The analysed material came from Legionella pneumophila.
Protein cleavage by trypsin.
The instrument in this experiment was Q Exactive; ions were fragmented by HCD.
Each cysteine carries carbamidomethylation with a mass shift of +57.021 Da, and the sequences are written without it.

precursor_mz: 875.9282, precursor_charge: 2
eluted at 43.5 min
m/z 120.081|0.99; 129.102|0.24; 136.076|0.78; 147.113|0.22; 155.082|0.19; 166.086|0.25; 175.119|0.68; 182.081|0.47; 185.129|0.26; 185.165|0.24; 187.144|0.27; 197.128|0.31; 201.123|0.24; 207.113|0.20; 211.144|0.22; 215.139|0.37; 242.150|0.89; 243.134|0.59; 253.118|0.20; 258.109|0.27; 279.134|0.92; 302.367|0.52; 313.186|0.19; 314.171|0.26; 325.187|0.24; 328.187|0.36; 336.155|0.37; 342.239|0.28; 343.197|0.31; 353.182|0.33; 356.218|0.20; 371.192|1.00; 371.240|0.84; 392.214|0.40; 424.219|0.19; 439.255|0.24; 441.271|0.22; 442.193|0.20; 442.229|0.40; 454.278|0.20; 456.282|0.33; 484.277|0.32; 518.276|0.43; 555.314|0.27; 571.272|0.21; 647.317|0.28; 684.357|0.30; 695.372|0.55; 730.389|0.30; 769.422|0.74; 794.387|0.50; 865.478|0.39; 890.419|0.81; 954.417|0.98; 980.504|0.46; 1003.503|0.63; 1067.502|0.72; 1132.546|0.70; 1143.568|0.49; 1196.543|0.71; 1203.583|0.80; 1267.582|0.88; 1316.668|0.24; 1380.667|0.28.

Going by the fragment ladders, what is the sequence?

Precursor record: m/z 875.9282 | charge 2+ | neutral mass 1749.842 Da.

For the y series, read from the C-terminus and start from water plus a proton (19.018):
y1 175.119: +156.101 = R
y3 371.240: +196.121 = a gap consistent with P + V
y4 518.276: +147.036 = M(+15.99)
y5 647.317: +129.041 = E
y6 794.387: +147.070 = F
y7 954.417: +160.030 = C(+57.02)
y8 1067.502: +113.085 = L/I
y9 1196.543: +129.041 = E
y10 1267.582: +71.039 = A
y11 1380.667: +113.085 = L/I
How far from the last y ion to MH+? 370.18 = residues left unassigned

b ions, from the N-terminus, starting at a proton (1.007):
b? 242.150: +241.143 = a gap consistent with L/I + Q
b? 371.192: +129.042 = E
b? 484.277: +113.085 = L/I
b? 555.314: +71.037 = A
b? 684.357: +129.043 = E

What the steps support is <gap 241.143>ELAELCFEM[Oxidation]<gap 196.121>R; they leave the rest open. Any L could be I.

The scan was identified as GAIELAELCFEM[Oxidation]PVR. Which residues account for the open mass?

241.143: GAI, 241.143 by calculation
196.121: PV, 196.121 by calculation
Calculated mass 1749.843 Da; observed 1749.842 Da.

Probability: 0.99
Peaks accounted for:
- F immonium, 120.081
- y1, 175.119
- b3, 242.150
- internal AIE, 314.171
- a4, 343.197
- b4-H2O, 353.182
- internal IEL, 356.218
- b4, 371.192
- y3, 371.240
- y4-CH4SO, 454.278
- a5, 456.282
- b5, 484.277
- y4, 518.276
- b6, 555.314
- y5, 647.317
- b7, 684.357
- y6-CH4SO, 730.389
- y6, 794.387
- y7-CH4SO, 890.419
- y7, 954.417
- y8-CH4SO, 1003.503
- y8, 1067.502
- y9-CH4SO, 1132.546
- y9, 1196.543
- y10-CH4SO, 1203.583
- y10, 1267.582
- y11-CH4SO, 1316.668
- y11, 1380.667